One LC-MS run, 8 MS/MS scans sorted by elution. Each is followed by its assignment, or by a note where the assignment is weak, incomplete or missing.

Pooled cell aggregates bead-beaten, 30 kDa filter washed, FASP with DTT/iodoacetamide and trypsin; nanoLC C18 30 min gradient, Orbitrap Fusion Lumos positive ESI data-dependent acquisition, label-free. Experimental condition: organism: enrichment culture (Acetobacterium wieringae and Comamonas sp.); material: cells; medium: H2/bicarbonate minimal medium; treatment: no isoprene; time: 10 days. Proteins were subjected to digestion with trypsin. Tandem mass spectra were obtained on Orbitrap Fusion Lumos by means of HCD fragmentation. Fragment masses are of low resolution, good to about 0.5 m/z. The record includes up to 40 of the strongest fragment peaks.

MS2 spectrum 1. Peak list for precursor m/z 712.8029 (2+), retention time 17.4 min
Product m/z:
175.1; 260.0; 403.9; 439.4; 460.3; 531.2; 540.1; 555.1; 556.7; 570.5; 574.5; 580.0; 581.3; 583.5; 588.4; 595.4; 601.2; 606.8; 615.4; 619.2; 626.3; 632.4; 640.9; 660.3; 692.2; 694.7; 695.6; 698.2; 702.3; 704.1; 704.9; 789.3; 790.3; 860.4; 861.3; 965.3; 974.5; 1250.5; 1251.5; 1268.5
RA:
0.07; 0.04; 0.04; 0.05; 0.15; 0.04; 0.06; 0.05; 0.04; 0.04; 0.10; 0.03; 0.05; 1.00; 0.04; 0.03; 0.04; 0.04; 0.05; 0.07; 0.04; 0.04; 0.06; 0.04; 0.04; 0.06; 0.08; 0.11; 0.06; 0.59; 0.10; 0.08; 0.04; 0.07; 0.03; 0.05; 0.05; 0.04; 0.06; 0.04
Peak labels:
175.1  y1 +R
460.3  y3 +RE
632.4  y5 +GD
403.9  y7++ +SS
439.4  y8++ +A
583.5  y11++ +SSN
640.9  y12++ +N[Deamidated]
260.0  b3 +SGN[Deamidated]
619.2  b7
965.3  b11
1250.5  b13 +RE
615.4  y5-NH3
702.3  y6-NH3
789.3  y7-NH3
860.4  y8-NH3
974.5  y9-NH3
574.5  y11-H2O++
660.3  y13-H2O++
531.2  b6-NH3
601.2  b7-H2O
704.1  precursor-H2O++
790.3  y7-NH3 isotope
861.3  y8-NH3 isotope
Ranked matches: {"SGN[Deamidated]SSNASSGDRER": 0.98}
Intensity explained: 76%
Residues the ladder does not order: S1-G2, S4-N6, G10-D11, R12-E13

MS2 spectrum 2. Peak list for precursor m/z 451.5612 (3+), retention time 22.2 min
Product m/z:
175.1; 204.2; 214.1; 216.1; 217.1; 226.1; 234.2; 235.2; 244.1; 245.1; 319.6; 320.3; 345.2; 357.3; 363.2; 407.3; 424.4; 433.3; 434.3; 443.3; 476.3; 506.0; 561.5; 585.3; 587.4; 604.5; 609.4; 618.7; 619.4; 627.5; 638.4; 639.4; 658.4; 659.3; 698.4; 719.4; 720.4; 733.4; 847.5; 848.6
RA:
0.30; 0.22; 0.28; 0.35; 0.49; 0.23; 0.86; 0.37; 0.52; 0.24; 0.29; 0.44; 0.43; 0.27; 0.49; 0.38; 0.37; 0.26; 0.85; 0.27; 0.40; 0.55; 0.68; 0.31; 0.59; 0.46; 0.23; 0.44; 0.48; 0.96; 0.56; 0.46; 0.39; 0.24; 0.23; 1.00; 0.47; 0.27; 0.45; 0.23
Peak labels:
234.2  y2 +SK
363.2  y3 +E
476.3  y4 +I
719.4  y6 +N[Deamidated]Q
847.5  y7 +K
424.4  y7++
506.0  y8++ +Y
627.5  y10++ +NE
214.1  b2 +VN
720.4  y6 isotope
848.6  y7 isotope
Ranked matches: {"VNEYKN[Deamidated]QIESK": 0.95}
Intensity explained: 35%
Residues the ladder does not order: N6-Q7, S10-K11

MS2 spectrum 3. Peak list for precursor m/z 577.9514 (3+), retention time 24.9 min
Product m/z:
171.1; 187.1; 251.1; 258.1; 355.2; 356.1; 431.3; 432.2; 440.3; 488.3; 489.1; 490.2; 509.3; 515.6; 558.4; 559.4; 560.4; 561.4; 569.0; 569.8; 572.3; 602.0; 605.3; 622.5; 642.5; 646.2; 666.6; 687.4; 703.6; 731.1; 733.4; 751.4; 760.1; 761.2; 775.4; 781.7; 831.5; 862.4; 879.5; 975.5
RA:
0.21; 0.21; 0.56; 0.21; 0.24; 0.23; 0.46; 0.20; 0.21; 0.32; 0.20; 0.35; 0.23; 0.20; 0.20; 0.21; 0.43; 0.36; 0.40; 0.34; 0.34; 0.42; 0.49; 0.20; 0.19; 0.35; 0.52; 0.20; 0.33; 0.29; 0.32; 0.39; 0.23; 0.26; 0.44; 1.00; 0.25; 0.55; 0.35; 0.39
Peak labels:
490.2  y4
605.3  y5 +N[Deamidated]
733.4  y6 +K
862.4  y7 +E
975.5  y8 +I
488.3  y8++
602.0  y11++ +GAV
666.6  y12++ +E
731.1  y13++ +E
781.7  y14++ +T
171.1  b2 +AV
559.4  a6
572.3  precursor-H2O+++
Ranked matches: {"AVTEEGAVIEKN[Deamidated]GEER": 0.98}
Intensity explained: 41%
Residues the ladder does not order: A1-V2, G6-V8, G13-R16

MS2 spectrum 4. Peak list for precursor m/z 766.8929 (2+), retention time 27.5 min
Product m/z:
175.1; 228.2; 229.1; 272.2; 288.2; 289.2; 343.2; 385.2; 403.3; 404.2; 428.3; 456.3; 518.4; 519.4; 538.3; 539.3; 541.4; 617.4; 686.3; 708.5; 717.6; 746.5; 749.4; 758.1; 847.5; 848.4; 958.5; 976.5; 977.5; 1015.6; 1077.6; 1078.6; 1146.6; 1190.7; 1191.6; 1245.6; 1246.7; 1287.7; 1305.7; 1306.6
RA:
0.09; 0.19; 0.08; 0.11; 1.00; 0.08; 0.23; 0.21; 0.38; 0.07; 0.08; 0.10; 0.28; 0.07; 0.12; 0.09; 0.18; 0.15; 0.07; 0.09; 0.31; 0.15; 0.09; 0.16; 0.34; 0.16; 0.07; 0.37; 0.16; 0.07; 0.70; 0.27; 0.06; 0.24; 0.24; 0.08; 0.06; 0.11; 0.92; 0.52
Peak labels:
175.1  y1 +R
288.2  y2 +L
403.3  y3 +D
518.4  y4 +N[Deamidated]
617.4  y5 +V
746.5  y6 +E
847.5  y7 +T
976.5  y8 +E
1077.6  y9 +T
1190.7  y10 +L
1305.7  y11 +D
717.6  y12++ +K
228.2  b2 +VK
343.2  b3 +D
456.3  b4 +L
686.3  b6 +TE
1015.6  b9 +TEV
1245.6  b11 +N[Deamidated]D
385.2  y3-H2O
958.5  y8-H2O
1287.7  y11-H2O
708.5  y12-H2O++
428.3  a4
758.1  precursor-H2O++
404.2  y3 isotope
519.4  y4 isotope
848.4  y7 isotope
977.5  y8 isotope
1078.6  y9 isotope
1246.7  b11 isotope
1306.6  y11 isotope
Ranked matches: {"VKDLTETEVN[Deamidated]DLR": 0.98}
Intensity explained: 88%
Residues the ladder does not order: none

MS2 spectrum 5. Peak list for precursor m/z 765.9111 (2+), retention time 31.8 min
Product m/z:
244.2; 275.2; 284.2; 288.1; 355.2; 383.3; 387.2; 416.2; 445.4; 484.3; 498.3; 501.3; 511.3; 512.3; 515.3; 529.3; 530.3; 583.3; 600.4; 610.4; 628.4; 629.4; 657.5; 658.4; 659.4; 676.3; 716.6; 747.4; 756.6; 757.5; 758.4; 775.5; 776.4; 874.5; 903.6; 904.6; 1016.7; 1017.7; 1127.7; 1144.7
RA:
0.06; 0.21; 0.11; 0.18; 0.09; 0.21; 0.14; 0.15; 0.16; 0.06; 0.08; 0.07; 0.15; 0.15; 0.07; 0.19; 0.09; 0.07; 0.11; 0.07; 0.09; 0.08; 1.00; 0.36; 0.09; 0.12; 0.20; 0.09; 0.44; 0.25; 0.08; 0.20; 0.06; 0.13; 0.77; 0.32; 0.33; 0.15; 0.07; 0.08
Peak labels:
275.2  y2 +KK
445.4  y4 +AV
657.5  y6 +PD
756.6  y7 +V
903.6  y8 +F
1016.7  y9 +L
1144.7  y10 +Q
716.6  y13++ +N[Deamidated]GD
387.2  b4
515.3  b5 +Q
628.4  b6 +L
775.5  b7 +F
874.5  b8 +V
1127.7  y10-NH3
498.3  b5-NH3
610.4  b6-H2O
244.2  a3
600.4  a6
747.4  a7
658.4  y6 isotope
757.5  y7 isotope
776.4  b7 isotope
904.6  y8 isotope
1017.7  y9 isotope
Ranked matches: {"VN[Deamidated]GDQLFVPDAVKK": 0.95}
Intensity explained: 74%
Residues the ladder does not order: N2-D4, P9-D10, A11-V12

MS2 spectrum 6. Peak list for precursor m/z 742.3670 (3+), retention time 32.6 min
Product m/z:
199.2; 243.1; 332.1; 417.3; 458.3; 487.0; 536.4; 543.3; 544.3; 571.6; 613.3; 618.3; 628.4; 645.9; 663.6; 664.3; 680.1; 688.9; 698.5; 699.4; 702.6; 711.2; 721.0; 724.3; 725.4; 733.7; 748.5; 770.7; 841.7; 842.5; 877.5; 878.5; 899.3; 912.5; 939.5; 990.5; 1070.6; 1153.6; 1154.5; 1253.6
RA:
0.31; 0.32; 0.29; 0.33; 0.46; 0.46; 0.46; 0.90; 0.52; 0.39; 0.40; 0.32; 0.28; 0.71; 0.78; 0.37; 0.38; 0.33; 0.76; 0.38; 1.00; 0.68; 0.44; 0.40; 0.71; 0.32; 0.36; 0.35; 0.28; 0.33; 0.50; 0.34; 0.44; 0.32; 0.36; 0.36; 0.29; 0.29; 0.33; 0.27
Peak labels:
332.1  y3 +QGK
770.7  y8
663.6  y13++
721.0  y14++ +D
543.3  y5 or b6
Ranked matches: {"TGN[Deamidated]GVLEIDPYSHAAGVPNQGK": 0.50}

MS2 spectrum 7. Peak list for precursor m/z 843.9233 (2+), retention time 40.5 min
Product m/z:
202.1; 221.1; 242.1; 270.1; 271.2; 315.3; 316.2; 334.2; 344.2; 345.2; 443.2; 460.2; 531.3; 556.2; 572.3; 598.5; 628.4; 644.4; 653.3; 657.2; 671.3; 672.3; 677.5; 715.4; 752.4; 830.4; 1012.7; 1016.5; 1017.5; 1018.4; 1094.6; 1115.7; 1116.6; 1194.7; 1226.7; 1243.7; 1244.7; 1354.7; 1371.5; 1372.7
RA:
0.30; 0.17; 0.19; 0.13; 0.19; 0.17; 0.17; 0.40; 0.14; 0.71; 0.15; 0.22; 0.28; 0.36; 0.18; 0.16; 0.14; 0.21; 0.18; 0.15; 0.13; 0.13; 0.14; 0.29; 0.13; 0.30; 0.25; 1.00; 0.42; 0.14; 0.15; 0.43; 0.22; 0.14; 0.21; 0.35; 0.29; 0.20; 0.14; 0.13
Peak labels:
345.2  y3 +PTK
460.2  y4 +D
531.3  y5 +A
644.4  y6 +I
715.4  y7 +A
830.4  y8 +D
1016.5  y9 +W
1115.7  y10 +V
1244.7  y11 +Q[Deamidated]
1372.7  y12 +Q
202.1  b2 +SN
315.3  b3 +I
443.2  b4 +Q
572.3  b5 +Q[Deamidated]
671.3  b6 +V
1226.7  y11-H2O
1354.7  y12-H2O
653.3  b6-H2O
1017.5  y9 isotope
1116.6  y10 isotope
Ranked matches: {"SNIQQ[Deamidated]VWDAIADPTK": 0.65, "SN[Deamidated]IQQVWDAIADPTK": 0.25, "SNIQ[Deamidated]QVWDAIADPTK": 0.10}
Positional isomers that this scan does not fully resolve.

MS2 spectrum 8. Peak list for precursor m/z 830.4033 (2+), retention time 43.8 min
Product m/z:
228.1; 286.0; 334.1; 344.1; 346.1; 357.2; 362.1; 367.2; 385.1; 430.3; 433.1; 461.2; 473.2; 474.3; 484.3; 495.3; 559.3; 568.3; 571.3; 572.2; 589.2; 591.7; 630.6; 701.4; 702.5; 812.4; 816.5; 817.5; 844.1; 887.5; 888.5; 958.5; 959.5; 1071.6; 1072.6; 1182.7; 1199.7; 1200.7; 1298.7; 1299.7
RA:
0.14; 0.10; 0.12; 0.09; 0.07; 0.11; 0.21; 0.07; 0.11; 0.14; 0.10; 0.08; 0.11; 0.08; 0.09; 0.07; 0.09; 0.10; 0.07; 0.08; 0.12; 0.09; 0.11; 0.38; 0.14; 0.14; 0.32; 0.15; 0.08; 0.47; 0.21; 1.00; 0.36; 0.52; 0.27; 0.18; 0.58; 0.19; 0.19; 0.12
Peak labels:
430.3  y4
559.3  y5 +E
630.6  y6 +A
701.4  y7 +A
816.5  y8 +D
887.5  y9 +A
958.5  y10 +A
1071.6  y11 +I
1199.7  y12 +Q
1298.7  y13 +V
362.1  b3 +DN[Deamidated]M
461.2  b4 +V
589.2  b5 +Q
1182.7  y12-NH3
344.1  b3-H2O
571.3  b5-H2O
572.2  b5-NH3
334.1  a3
433.1  a4
702.5  y7 isotope
817.5  y8 isotope
888.5  y9 isotope
1072.6  y11 isotope
1200.7  y12 isotope
1299.7  y13 isotope
Ranked matches: {"DN[Deamidated]MVQIAADAAEAAIR": 0.95}
Intensity explained: 78%
Residues the ladder does not order: D1-M3, A13-R16